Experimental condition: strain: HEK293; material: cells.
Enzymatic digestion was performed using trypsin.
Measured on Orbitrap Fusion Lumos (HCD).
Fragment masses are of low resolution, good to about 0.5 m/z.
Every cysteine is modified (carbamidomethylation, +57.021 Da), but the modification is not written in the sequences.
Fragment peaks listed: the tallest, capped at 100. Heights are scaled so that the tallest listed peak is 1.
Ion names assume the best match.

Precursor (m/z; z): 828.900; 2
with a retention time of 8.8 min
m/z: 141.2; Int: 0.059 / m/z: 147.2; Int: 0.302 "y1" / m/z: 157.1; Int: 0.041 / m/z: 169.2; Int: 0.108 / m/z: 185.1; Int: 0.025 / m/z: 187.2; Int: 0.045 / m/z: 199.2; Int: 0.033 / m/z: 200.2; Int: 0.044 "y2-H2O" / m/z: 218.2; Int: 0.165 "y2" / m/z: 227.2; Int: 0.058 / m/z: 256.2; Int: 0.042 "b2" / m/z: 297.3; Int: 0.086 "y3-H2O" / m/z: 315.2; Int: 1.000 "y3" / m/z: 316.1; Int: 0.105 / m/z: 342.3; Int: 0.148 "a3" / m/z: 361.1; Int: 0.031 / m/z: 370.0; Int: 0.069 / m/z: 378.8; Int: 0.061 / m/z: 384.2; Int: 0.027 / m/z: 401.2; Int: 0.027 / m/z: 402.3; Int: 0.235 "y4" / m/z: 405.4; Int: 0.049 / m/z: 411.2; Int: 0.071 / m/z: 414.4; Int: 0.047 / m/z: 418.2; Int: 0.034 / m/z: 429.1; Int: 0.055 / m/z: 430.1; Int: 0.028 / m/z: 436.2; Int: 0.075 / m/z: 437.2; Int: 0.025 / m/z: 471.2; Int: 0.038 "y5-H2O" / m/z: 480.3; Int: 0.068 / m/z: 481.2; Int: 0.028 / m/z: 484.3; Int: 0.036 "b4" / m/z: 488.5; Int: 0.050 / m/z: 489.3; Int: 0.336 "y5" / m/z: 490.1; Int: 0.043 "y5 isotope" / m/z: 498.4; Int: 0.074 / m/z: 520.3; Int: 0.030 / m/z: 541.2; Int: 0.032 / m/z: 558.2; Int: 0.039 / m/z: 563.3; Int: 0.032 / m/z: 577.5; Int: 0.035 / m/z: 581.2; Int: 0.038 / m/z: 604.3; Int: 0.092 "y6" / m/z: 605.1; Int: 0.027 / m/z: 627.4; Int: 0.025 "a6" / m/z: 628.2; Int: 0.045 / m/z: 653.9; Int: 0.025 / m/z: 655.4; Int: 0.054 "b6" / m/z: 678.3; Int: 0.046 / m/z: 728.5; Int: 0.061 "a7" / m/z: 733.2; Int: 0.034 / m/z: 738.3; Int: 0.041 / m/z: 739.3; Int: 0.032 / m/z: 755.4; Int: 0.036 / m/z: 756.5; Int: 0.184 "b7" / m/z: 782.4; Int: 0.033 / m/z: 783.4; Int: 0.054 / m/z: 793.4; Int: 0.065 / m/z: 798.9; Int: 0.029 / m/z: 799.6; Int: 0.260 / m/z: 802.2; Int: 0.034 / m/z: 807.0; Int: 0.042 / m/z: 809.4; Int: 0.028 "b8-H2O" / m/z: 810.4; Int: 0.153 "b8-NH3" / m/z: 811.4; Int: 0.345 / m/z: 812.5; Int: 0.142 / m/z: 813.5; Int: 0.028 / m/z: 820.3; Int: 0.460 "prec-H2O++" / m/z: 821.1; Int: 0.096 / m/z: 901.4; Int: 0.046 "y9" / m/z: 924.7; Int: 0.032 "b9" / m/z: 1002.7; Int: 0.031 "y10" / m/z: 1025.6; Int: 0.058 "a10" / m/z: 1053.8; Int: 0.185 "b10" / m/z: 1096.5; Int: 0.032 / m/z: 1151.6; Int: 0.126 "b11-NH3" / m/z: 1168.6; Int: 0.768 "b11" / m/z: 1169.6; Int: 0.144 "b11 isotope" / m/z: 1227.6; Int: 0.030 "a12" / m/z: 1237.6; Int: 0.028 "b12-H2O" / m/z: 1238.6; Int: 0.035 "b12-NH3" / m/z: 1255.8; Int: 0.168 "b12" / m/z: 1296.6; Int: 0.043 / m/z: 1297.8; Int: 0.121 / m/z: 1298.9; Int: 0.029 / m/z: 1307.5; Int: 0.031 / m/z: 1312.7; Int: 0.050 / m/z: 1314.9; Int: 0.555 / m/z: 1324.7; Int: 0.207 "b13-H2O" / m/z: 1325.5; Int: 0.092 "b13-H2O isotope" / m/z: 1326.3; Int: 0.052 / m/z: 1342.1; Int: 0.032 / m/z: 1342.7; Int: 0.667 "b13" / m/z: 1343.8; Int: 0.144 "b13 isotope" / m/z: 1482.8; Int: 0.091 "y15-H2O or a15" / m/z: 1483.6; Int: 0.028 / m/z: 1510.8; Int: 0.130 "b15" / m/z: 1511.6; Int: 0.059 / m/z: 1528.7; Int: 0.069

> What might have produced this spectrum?
RVNNGNTAPEDSSPAK (firm)

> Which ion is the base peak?
Assignment for m/z 315.2: y3, i.e. the last 3 residues (PAK), charge 1+.